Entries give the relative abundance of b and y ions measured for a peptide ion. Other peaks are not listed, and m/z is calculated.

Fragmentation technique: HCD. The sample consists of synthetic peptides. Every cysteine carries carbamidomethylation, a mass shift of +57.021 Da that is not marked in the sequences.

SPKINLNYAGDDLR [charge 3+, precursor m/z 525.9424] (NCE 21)
1) 288.20(1100) "y2"
2) 323.66(700) "y6^2"
3) 327.20(100) "b6^2"
4) 384.22(2200) "b7^2"
5) 403.23(400) "y3"
6) 405.19(900) "y7^2"
7) 462.21(200) "y8^2"
8) 465.76(3101) "b8^2"
9) 501.27(1100) "b9^2"
10) 518.26(700) "y4"
11) 540.31(600) "b5"
12) 575.28(10000) "y5"
13) 644.81(100) "b12^2"
14) 646.32(5098) "y6"
15) 653.40(1200) "b6"
16) 696.37(100) "y12^2"
17) 767.44(2900) "b7"
18) 809.38(1801) "y7"
19) 923.42(200) "y8"
20) 930.50(600) "b8"

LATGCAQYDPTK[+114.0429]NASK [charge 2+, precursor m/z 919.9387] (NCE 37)
1) 147.11(600) "y1"
2) 185.13(2200) "b2"
3) 234.14(1700) "y2"
4) 286.18(600) "b3"
5) 305.18(900) "y3"
6) 343.20(300) "b4"
7) 419.22(2600) "y4"
8) 503.23(400) "b5"
9) 574.27(300) "b6"
10) 661.36(2100) "y5"
11) 762.41(900) "y6"
12) 859.46(10000) "y7"
13) 974.49(2200) "y8"
14) 1137.55(2200) "y9"
15) 1265.61(500) "y10"
16) 1336.65(800) "y11"

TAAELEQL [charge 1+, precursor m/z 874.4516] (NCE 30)
1) 173.09(2400) "b2"
2) 244.13(5000) "b3"
3) 260.16(3301) "y2"
4) 373.17(10000) "b4"
5) 389.20(1300) "y3"
6) 486.26(4399) "b5"
7) 615.30(2600) "b6"

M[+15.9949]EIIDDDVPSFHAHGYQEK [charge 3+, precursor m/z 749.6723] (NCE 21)
1) 277.09(3750) "b2"
2) 390.17(5625) "b3"
3) 503.25(1250) "b4"
4) 650.81(1875) "y11^2"
5) 700.34(1875) "y12^2"
6) 757.85(625) "y13^2"
7) 815.37(1250) "y14^2"
8) 872.88(6250) "y15^2"
9) 929.42(10000) "y16^2"
10) 985.97(4375) "y17^2"

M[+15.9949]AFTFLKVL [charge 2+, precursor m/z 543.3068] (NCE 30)
1) 132.10(3799) "y1"
2) 219.08(10000) "b2"
3) 231.17(4700) "y2"
4) 359.27(5098) "y3"
5) 366.15(6299) "b3"
6) 467.20(1500) "b4"
7) 472.35(1600) "y4"
8) 477.76(700) "b8^2"
9) 614.26(1500) "b5"
10) 619.42(1801) "y5"
11) 720.47(4099) "y6"
12) 727.35(2900) "b6"
13) 855.44(1500) "b7"
14) 867.53(3799) "y7"
15) 938.57(800) "y8"
16) 954.51(1400) "b8"

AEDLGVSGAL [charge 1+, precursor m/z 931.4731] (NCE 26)
1) 201.09(400) "b2"
2) 203.14(200) "y2"
3) 260.16(400) "y3"
4) 316.11(2600) "b3"
5) 347.19(1300) "y4"
6) 429.20(1000) "b4"
7) 446.26(1500) "y5"
8) 486.22(5298) "b5"
9) 503.28(2600) "y6"
10) 585.29(10000) "b6"
11) 616.37(1300) "y7"
12) 672.32(3501) "b7"
13) 729.34(2400) "b8"
14) 731.39(700) "y8"
15) 800.38(5698) "b9"